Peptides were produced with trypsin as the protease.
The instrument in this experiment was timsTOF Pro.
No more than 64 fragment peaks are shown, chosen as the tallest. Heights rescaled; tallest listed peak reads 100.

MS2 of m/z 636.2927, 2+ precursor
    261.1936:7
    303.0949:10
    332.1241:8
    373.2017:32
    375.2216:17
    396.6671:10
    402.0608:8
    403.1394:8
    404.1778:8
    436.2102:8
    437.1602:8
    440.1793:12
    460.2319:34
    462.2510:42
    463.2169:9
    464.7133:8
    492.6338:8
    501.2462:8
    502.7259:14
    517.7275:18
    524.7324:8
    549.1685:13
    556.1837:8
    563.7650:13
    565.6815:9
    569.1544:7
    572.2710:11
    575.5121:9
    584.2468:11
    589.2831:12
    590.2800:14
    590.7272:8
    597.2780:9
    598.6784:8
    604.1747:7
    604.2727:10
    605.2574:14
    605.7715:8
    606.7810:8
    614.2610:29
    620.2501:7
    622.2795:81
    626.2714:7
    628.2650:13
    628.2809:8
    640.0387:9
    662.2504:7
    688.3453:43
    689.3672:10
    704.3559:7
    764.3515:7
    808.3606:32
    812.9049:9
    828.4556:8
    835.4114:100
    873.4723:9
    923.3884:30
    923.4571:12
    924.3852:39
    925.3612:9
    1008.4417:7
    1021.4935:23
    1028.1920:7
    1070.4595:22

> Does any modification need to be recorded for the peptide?
No, none.

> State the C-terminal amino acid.
Lysine, K.

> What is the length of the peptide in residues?
Peptide length = 10 residues.

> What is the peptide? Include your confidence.
* SYWFVESPEK (prob. 99%)

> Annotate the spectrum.
mz,ion
373.2017,y3
460.2319,y4
589.2831,y5
688.3453,y6
835.4114,y7
1021.4935,y8
584.2468,b4
502.7259,y8-NH3(2+)
463.2169,internal-FVES

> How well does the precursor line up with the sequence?
The calculated m/z equals 636.3008; accordingly, the error equals -12.7 ppm.

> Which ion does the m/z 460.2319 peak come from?
The ion observed at m/z 460.2319 is y4. It represents the last 4 residues (SPEK), charge 1+.

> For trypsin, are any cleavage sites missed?
Zero missed sites.

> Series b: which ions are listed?
b4.